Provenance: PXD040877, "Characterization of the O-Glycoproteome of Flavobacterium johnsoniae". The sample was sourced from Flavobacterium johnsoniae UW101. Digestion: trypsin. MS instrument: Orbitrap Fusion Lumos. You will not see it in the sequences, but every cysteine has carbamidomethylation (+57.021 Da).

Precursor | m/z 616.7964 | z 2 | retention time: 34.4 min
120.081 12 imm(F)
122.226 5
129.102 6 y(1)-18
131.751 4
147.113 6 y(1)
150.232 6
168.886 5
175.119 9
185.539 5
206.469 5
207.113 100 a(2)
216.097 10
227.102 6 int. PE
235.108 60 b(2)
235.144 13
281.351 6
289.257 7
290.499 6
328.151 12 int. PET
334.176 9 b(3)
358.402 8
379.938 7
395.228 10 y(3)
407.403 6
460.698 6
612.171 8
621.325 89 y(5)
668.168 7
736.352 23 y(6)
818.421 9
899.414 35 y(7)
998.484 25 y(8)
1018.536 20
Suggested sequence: SFVYDPETFK (99%)
PTMs: none; Formula: C59H81N11O18; Monoisotopic mass: 1231.5761 Da; Mass error: +1.7 ppm; Matched intensity: 72%; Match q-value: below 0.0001; Source protein: PKD domain containing protein (Fjoh_0604, A5FMD4); Location: 1229-1238; Protein's organism: Flavobacterium johnsoniae